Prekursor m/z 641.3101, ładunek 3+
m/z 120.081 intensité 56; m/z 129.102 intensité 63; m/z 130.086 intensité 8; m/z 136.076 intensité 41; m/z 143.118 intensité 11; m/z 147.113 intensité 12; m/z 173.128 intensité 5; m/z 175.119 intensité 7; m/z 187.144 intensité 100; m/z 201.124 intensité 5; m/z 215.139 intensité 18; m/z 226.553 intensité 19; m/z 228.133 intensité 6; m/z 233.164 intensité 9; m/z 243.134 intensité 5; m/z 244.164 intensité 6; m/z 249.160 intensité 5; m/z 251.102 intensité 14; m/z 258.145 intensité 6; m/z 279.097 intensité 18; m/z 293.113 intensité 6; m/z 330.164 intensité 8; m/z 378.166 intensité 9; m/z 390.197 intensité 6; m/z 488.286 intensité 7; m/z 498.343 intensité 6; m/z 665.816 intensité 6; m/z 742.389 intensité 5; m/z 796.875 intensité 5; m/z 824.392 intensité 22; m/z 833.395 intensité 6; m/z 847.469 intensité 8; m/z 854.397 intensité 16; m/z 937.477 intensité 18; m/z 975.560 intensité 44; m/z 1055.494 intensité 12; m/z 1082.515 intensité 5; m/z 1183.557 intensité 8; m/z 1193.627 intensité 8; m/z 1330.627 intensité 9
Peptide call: TLDYVFQTVESNINEK plus a sodium ion in place of a proton (+21.982 Da), site not determined
Certainty: 0.40
Competing matches: none close
Assignments:
120.081 → immonium F
129.102 → y(1)-H2O
130.086 → y(1)-NH3
136.076 → immonium Y
147.113 → y(1)
173.128 → internal-TV-CO
187.144 → a(2)
201.124 → internal-TV
215.139 → b(2)
228.133 → internal-NI
251.102 → internal-VE(na)
258.145 → y(2)-H2O
279.097 → internal-DY
330.164 → b(3)
378.166 → internal-DYV
390.197 → y(3)
665.816 → y(11)(2+)
796.875 → y(13)(2+)
854.397 → y(14)(2+)
1055.494 → y(9)
1183.557 → y(10)
1330.627 → y(11)

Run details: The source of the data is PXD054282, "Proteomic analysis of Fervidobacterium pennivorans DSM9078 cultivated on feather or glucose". Taxonomy: Fervidobacterium pennivorans DSM 9078. Recorded for this sample: strain: DSM 9078; genome: CP003260. The protein sample was treated with trypsin for digestion. Data acquired on Orbitrap Exploris 480.